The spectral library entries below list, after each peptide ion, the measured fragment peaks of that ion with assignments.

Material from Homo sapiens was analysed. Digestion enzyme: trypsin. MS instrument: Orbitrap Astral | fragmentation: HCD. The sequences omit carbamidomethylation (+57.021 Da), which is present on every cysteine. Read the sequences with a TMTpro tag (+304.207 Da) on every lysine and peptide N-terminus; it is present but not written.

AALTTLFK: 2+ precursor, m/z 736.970
• 110.071 [100]
• 120.080 [42] imm F
• 136.075 [33]
• 175.120 [37]
• 200.093 [21]
• 233.187 [23]
• 323.228 [23]
• 332.676 [21]
• 376.251 [56] b1
• 382.161 [32]
• 402.243 [23]
• 447.287 [34] b2
• 460.276 [23]
• 538.228 [22]
• 547.339 [25]
• 548.370 [48]
• 551.966 [33]
• 560.374 [62] b3
• 598.388 [27] y2
• 603.408 [24]
• 604.365 [24]
• 634.838 [22]
• 640.389 [21]
• 715.410 [27]
• 719.331 [22]
• 720.436 [23]
• 762.463 [25] b5
• 832.534 [26]
• 895.483 [49]
• 913.562 [32] y5
• 966.059 [41]
• 1194.811 [79]
• 1205.983 [40]
• 1212.648 [30]
• 1231.801 [27]
• 1311.810 [39]
• 1315.808 [46]
• 1316.803 [69]
• 1368.562 [43]
• 1505.432 [37]
Certainty: very likely, 95%

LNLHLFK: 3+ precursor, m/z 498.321
• 110.071 [100] imm H
• 118.718 [2]
• 223.155 [7] internal LH-28
• 230.171 [6]
• 233.169 [5]
• 251.150 [6] internal LH
• 294.181 [2]
• 305.215 [5] cleaved tag
• 366.214 [2]
• 369.240 [3]
• 369.749 [2]
• 377.748 [15]
• 390.303 [3] a1
• 391.745 [13] b4^2+
• 418.297 [10] b1
• 425.269 [3]
• 441.260 [2]
• 448.285 [5] b5^2+
• 451.319 [22] y1
• 504.344 [3] a2
• 531.340 [3]
• 532.340 [53] b2
• 598.388 [43] y2
• 617.428 [23] a3
• 644.420 [2]
• 645.425 [66] b3
• 693.432 [2]
• 711.472 [20] y3
• 754.489 [3] a4
• 782.483 [7] b4
• 848.530 [3] y4
• 906.213 [2]
• 906.470 [4]
• 906.717 [4]
• 907.230 [3]
• 916.509 [2]
• 941.498 [2]
• 949.493 [2]
• 986.018 [2]
• 1039.186 [3]
Certainty: near certain, 99%